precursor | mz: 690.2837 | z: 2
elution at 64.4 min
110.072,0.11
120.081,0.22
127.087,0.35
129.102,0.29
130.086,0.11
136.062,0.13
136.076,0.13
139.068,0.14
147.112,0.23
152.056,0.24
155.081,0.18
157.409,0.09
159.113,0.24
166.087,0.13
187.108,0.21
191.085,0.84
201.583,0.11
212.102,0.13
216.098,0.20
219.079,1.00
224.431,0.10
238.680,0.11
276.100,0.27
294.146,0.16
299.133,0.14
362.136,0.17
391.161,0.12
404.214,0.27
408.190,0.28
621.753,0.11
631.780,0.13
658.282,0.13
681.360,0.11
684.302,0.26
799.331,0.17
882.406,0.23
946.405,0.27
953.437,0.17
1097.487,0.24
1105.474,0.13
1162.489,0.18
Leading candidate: M[Oxidation]AGSAFDFENM[Oxidation]K, probability 99%
Modifications: oxidation on M1 and oxidation on M11
Formula: C58H86N14O21S2
Calculated monoisotopic mass: 1378.5533 Da
Annotated peaks: b2 at 219.079, a2 at 191.085, y1-H2O at 129.102, y3 at 408.190, y7 at 946.405, b3 at 276.100, y5 at 684.302, y10-CH4SO at 1097.487, y1 at 147.112, immonium F at 120.081, int. AGS at 216.098, b2-CH4SO at 155.081, y6 at 799.331, y8-CH4SO at 953.437, y2 at 294.146, b4-CH4SO at 299.133, b3-CH4SO at 212.102, prec-CH4SO²⁺ at 658.282, y3-NH3 at 391.161, y1-NH3 at 130.086

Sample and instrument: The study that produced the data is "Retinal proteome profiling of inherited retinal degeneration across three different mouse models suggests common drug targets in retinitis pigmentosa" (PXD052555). This one is from Mus musculus. Recorded for this sample: material: retina; genotype: Pde6b rd10 homozygous; health: retinitis pigmentosa model; time: postnatal day 38; setting: dark rearing to postnatal day 28, then cyclic light rearing for 9 days; sex: female. Digestion protease: trypsin. Mass spectrometer Q Exactive, fragmentation HCD.